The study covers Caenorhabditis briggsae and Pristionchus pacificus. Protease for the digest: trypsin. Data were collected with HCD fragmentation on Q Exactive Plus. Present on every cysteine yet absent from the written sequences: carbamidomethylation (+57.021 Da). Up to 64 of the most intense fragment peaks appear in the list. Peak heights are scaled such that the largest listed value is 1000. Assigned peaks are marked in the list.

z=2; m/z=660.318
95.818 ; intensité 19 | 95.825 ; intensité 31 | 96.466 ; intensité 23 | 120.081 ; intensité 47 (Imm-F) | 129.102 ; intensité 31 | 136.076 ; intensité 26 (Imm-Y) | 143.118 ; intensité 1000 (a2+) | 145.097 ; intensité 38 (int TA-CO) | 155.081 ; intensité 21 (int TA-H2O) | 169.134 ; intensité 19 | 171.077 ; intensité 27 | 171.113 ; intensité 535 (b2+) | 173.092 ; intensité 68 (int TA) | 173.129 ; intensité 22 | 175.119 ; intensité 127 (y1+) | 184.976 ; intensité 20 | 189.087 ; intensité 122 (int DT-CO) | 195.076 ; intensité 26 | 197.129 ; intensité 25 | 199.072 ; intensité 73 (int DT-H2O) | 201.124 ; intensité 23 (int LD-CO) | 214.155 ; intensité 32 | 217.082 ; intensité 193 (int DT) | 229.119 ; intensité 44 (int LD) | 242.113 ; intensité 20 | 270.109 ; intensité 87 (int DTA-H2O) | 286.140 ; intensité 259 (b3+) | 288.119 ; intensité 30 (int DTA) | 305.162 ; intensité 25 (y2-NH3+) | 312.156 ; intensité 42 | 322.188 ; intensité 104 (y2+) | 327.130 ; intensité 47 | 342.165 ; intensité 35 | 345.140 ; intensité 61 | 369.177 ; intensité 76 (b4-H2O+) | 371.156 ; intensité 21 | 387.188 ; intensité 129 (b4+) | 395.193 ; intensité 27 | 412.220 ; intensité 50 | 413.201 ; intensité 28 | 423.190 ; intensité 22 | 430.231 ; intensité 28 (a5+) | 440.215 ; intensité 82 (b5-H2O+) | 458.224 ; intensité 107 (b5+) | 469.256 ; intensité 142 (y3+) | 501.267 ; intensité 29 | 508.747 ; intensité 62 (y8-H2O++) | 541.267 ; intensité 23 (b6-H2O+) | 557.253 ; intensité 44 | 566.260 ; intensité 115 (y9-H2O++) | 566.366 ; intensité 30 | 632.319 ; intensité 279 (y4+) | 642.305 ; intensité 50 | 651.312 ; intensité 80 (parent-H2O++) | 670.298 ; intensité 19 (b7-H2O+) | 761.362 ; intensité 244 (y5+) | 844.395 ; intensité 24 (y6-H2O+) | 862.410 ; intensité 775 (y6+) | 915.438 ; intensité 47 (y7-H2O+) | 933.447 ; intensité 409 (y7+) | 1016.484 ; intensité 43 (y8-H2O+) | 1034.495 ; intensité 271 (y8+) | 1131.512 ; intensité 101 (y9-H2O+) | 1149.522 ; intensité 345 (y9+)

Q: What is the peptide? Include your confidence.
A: GLDTATEYFFR
P(correct): 99%

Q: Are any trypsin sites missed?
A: It has none.